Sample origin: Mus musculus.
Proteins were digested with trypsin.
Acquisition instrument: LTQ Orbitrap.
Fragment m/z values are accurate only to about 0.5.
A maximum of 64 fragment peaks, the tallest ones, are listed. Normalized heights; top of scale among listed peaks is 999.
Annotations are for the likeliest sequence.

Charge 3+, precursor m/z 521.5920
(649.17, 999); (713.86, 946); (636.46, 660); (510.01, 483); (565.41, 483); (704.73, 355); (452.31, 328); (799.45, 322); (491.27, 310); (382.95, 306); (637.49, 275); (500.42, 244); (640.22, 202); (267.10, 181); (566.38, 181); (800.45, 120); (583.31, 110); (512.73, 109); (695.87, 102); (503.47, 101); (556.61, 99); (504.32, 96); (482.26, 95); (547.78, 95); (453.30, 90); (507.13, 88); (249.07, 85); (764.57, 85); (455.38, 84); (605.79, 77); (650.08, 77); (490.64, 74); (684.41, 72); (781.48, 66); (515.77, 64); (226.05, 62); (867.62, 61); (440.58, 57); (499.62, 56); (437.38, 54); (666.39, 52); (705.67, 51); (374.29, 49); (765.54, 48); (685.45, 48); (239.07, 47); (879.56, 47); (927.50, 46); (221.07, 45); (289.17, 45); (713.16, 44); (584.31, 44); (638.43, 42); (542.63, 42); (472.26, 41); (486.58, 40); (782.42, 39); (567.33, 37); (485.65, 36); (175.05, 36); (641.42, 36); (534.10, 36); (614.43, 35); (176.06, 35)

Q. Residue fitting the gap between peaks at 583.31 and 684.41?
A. The gap comes to 101.10. The residue that fits is threonine (T), residue mass 101.05.

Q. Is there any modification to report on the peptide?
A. No reportable modification.

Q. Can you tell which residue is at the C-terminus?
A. It is arginine (R).

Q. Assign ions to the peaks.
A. b2 at 267.10, y2 at 289.17, y6²⁺ at 382.95, y3 at 452.31, y3 isotope at 453.30, b8-H2O²⁺ or b4 at 455.38, b10²⁺ at 556.61, y4 at 565.41, y4 isotope at 566.38, b5 at 583.31, b5 isotope at 584.31, y5 at 636.46, y5 isotope at 637.49, y11²⁺ at 649.17, b6-H2O at 666.39, b6 at 684.41, y6 at 764.57, y6 isotope at 765.54, b7 at 799.45, b7 isotope at 800.45, y7 at 879.56, b8 at 927.50

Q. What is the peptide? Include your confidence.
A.
#1 HESTQTDKALYNR	90%

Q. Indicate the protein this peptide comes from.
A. Monofunctional C1-tetrahydrofolate synthase, mitochondrial (Mthfd1l, Q3V3R1), residues 508 to 520.

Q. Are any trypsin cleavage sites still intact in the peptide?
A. The enzyme failed to cut after K8, giving a count of 1.